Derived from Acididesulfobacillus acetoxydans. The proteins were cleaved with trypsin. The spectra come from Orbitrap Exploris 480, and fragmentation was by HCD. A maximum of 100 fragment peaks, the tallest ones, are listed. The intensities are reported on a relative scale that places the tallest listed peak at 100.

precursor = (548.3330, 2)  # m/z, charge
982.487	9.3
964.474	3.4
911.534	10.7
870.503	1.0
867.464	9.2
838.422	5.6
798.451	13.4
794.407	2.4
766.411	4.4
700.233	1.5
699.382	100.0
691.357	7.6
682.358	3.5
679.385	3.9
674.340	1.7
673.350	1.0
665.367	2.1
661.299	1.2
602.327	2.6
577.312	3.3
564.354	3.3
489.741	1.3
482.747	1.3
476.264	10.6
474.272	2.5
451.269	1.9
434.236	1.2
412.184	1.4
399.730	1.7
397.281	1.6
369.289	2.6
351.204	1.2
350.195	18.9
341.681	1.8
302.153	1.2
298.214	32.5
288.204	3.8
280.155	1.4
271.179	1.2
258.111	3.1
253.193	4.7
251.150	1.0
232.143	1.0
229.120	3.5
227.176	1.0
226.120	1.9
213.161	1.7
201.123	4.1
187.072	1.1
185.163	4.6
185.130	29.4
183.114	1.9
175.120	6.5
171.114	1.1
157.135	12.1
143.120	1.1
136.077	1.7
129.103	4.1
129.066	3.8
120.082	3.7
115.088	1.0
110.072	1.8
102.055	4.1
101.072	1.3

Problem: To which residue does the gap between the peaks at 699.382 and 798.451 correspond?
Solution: Gap of 99.069 observed, consistent with residue mass 99.068 for valine (V).

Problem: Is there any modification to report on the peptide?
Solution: None.

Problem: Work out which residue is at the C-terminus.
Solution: Arginine [R].

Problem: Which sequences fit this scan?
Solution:
- ALLVPQGELR (confidence 99%)

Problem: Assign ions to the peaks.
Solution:
175.120  y1
288.204  y2
474.272  y4
602.327  y5
699.382  y6
350.195  y6^2
798.451  y7
399.730  y7^2
911.534  y8
185.130  b2
298.214  b3
397.281  b4
271.179  y2-NH3
682.358  y6-NH3
341.681  y6-NH3^2
157.135  a2
369.289  a4
187.072  internal GE
213.161  internal LV
226.120  internal PQ
227.176  internal LL
412.184  internal PQGE
101.072  imm Q
102.055  imm E
Probably mixed in: AGEFNTPFGR (2+, m/z 548.27): b2 129.066, y2 232.143, b3 258.111, y4 476.264, y5 577.312, y6 691.357, y7 838.422